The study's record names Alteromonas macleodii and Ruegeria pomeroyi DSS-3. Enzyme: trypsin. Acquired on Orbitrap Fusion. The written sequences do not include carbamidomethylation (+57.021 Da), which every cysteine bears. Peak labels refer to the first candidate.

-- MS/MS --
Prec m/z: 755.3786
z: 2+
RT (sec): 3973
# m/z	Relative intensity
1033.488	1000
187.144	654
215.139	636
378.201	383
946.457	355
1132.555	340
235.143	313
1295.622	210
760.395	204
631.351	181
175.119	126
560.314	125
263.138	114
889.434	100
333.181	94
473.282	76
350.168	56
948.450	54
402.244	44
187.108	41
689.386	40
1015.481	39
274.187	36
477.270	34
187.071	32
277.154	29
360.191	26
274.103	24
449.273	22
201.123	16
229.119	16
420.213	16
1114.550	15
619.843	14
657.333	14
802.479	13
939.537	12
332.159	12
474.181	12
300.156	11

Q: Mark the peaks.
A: 175.12 -> y1+ | 187.07 -> int(GE) | 187.11 -> int(VS) | 187.14 -> a2+ | 215.14 -> b2+ | 235.14 -> int(YV-CO) | 263.14 -> int(YV) | 274.10 -> int(SGE) | 274.19 -> y2+ | 277.15 -> int(LY) | 332.16 -> int(YVS-H2O) | 350.17 -> int(YVS) | 360.19 -> b3-H2O+ | 378.20 -> b3+ | 402.24 -> y3+ | 449.27 -> a4+ | 473.28 -> y4+ | 477.27 -> b4+ | 560.31 -> y5+ | 631.35 -> y6+ | 760.40 -> y7+ | 889.43 -> y8+ | 946.46 -> y9+ | 1015.48 -> y10-H2O+ | 1033.49 -> y10+ | 1114.55 -> y11-H2O+ | 1132.56 -> y11+ | 1295.62 -> y12+

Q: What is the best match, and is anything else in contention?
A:
* TLYVSGEEASAQVR [0.99]

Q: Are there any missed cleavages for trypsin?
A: None were missed.

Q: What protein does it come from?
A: DNA repair protein RadA (radA, Q5LQ22, Ruegeria pomeroyi), residues 118 to 131.

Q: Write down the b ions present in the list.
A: b2, b3 and b4.

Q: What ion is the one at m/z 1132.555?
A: The peak at m/z 1132.555 is assigned to y11+, which represents the last 11 residues (VSGEEASAQVR), charge 1+.